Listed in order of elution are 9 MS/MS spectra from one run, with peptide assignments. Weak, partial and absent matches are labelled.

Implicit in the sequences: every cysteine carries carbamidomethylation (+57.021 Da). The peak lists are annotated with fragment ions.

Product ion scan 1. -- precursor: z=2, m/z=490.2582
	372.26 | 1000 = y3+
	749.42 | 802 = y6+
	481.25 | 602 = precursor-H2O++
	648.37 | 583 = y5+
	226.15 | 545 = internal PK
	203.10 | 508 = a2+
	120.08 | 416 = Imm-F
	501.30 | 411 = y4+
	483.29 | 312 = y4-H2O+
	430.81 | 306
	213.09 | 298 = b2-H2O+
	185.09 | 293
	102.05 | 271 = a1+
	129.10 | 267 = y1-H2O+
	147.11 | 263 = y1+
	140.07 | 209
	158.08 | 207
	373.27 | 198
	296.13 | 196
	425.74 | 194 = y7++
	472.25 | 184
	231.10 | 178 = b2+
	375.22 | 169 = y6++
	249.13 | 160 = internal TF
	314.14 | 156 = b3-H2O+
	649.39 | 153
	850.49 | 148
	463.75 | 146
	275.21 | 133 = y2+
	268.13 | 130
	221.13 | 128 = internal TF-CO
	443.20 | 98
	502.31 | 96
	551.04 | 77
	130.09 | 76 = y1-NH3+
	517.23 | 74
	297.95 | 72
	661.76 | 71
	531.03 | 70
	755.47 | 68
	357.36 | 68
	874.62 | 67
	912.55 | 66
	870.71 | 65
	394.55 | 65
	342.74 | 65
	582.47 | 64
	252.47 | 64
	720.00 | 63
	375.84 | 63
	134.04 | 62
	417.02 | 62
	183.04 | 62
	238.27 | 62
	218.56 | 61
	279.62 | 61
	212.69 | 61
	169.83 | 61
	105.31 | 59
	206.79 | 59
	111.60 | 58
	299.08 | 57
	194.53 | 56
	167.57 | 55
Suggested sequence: ETTFEPKK, probability 0.99

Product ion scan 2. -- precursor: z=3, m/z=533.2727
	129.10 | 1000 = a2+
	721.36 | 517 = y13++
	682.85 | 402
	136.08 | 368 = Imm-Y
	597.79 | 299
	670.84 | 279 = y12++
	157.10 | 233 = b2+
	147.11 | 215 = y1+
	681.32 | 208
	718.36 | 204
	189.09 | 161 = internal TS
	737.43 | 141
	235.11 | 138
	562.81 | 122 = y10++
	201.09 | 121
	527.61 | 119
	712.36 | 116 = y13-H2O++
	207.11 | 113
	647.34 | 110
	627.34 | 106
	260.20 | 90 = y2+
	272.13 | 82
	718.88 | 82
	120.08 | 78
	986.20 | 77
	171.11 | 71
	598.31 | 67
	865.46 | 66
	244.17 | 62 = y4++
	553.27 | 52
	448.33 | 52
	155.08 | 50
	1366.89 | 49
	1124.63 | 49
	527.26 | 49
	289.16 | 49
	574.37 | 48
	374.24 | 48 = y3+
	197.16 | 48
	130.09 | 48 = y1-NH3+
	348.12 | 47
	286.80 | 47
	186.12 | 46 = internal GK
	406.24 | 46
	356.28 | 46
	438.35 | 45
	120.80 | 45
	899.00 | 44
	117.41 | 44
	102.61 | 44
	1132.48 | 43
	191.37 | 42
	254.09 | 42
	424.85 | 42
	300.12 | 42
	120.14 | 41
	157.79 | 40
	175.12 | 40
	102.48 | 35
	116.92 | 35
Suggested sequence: GVTSEDSGKYSINIK, probability 0.99

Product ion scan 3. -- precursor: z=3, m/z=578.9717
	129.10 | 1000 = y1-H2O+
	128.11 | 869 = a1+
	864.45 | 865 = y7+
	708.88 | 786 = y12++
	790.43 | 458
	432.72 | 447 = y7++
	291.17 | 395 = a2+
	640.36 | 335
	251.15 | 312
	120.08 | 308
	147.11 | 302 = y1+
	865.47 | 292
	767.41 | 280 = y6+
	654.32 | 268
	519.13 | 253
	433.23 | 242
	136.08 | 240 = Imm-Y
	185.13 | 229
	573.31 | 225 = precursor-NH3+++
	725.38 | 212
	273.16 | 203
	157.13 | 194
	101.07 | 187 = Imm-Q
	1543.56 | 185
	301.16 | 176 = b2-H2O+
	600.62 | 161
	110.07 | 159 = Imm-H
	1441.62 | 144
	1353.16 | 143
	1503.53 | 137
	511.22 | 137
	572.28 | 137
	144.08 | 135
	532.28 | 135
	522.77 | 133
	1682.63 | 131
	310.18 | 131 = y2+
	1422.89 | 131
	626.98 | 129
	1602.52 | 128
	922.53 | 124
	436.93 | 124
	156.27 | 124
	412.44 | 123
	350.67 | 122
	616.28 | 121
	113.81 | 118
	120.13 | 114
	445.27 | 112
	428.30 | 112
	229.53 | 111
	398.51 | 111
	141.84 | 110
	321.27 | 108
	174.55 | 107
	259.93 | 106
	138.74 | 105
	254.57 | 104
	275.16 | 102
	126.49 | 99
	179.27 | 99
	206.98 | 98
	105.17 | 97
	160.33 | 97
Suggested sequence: [Acetyl]-IYHSSIKPLEQSYK, probability 0.90

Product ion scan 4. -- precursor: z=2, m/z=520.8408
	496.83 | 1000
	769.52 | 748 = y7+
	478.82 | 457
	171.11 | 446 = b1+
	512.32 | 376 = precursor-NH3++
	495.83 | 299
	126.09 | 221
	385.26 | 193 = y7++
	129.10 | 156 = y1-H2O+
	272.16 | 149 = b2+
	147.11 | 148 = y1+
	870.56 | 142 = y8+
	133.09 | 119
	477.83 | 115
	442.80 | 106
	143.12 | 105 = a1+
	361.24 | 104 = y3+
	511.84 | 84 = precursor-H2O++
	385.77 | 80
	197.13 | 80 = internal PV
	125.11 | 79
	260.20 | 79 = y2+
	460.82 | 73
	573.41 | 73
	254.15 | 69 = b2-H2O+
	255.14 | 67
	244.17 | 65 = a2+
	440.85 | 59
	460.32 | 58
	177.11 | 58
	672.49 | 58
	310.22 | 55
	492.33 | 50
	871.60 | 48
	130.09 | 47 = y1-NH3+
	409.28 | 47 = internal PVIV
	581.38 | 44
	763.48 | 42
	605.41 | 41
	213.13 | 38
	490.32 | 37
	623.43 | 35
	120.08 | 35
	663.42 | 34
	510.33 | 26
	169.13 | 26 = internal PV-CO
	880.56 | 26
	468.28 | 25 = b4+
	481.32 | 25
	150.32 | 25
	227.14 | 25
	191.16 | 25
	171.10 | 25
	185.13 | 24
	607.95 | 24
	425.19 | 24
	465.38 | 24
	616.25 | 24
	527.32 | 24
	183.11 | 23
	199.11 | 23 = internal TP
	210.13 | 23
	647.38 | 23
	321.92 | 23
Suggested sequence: [Acetyl]-KTPVIVTLK, probability 0.99

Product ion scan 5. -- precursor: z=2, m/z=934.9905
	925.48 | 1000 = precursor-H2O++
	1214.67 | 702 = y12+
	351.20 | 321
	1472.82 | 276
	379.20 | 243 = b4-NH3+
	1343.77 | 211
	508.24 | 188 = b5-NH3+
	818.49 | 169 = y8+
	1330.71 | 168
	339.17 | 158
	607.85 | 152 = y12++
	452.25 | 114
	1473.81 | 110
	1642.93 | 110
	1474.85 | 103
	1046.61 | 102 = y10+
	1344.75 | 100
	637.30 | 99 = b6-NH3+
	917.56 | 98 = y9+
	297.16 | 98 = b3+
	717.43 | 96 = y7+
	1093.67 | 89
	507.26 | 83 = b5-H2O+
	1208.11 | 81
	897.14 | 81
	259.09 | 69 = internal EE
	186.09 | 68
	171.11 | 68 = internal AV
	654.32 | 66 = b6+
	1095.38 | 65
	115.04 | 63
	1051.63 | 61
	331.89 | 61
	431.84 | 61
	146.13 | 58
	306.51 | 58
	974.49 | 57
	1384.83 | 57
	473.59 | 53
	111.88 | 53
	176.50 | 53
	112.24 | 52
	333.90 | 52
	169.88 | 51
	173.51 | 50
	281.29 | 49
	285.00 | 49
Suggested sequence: QPAVEEPAEVTATVLASR isolated at M+1, probability 0.60

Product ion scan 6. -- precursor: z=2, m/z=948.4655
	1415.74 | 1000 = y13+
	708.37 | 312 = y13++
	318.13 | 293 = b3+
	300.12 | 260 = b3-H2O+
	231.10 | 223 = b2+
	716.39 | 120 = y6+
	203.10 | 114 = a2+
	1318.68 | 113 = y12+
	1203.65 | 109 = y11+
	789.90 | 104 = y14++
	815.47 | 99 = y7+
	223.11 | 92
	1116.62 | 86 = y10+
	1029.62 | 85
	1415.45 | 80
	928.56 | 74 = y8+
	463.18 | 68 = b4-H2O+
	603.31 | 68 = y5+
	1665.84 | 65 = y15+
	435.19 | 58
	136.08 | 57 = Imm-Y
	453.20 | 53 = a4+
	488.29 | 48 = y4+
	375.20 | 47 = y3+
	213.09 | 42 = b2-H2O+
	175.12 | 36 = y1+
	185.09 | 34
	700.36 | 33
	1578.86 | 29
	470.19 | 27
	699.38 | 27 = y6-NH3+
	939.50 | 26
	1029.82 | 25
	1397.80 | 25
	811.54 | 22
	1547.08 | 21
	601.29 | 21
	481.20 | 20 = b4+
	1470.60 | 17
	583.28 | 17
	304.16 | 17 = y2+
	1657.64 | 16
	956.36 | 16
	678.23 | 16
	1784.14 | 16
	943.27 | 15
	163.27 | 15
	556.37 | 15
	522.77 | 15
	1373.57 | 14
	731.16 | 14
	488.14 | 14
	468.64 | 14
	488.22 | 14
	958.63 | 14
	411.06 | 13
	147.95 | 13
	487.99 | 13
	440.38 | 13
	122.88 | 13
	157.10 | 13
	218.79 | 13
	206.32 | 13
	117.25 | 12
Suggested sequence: TESYPDSSTLVIDIAER, probability 0.99

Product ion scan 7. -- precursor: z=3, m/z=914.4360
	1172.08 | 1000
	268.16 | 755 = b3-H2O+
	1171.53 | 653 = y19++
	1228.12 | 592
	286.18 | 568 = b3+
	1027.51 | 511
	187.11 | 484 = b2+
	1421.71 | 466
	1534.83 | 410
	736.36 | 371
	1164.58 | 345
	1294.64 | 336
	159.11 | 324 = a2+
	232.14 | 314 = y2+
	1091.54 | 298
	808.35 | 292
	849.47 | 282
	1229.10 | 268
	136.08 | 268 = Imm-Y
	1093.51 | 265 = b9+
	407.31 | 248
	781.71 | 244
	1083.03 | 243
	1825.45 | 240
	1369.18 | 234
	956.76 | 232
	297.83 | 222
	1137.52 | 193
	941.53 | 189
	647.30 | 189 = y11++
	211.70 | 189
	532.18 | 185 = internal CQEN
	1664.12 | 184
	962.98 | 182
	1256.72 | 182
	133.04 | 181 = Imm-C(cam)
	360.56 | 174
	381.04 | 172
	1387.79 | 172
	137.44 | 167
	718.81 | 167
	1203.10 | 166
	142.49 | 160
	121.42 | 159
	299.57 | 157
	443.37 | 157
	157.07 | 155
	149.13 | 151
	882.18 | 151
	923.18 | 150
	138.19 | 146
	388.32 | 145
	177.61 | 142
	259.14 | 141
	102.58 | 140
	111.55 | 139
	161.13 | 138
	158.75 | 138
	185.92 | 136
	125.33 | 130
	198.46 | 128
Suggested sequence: VSVLCQENYLIQEGEEITCKDGR isolated at M+1, probability 0.90

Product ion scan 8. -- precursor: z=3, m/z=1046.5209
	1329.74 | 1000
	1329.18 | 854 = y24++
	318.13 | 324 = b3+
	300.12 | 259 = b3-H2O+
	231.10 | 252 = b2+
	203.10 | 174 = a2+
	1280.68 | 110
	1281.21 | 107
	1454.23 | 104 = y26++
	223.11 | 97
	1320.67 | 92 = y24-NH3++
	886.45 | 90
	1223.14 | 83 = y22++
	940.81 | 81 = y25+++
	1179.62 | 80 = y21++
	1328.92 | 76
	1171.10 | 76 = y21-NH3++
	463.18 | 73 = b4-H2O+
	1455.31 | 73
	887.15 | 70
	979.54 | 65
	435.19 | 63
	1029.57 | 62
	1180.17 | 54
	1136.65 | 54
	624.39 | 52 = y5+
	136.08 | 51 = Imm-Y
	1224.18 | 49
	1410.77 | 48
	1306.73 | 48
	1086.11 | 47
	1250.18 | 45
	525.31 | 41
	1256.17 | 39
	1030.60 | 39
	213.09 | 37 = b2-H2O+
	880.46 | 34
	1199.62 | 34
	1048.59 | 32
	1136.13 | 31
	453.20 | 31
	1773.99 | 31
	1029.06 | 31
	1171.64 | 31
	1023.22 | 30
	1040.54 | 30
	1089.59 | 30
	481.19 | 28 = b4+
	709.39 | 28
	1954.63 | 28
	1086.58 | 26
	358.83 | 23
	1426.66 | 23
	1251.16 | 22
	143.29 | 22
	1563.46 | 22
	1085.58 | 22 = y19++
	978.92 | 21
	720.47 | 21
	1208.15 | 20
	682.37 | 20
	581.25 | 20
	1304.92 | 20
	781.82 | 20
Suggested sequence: TESYPDSSTLVIDIAERDDSGVYHINLK, probability 0.90

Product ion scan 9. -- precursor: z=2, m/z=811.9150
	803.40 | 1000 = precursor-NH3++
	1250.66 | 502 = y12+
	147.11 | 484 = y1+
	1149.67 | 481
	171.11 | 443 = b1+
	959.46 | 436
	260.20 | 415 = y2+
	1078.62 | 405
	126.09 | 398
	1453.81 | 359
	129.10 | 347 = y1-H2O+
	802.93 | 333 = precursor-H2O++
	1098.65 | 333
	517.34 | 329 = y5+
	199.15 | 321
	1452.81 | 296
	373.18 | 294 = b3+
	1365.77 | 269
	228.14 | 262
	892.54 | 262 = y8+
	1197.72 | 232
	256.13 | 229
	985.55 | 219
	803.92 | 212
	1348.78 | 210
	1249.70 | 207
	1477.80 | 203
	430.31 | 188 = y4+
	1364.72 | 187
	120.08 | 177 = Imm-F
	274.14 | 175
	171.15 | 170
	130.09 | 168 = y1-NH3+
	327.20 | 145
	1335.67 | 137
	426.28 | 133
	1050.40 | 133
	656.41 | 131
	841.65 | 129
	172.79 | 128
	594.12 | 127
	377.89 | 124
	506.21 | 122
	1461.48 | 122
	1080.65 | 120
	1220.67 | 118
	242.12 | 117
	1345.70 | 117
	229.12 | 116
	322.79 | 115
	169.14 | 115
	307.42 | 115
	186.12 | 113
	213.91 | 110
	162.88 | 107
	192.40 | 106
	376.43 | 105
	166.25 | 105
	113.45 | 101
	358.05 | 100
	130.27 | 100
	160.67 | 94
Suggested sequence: [Acetyl]-KSDTAGELDFSGLLK, probability 0.90

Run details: Species of origin: Homo sapiens. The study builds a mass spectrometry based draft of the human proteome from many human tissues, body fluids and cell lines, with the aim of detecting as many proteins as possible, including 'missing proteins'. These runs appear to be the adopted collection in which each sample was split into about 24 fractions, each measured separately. Proteins were digested with trypsin. The experiment used HCD for fragmentation.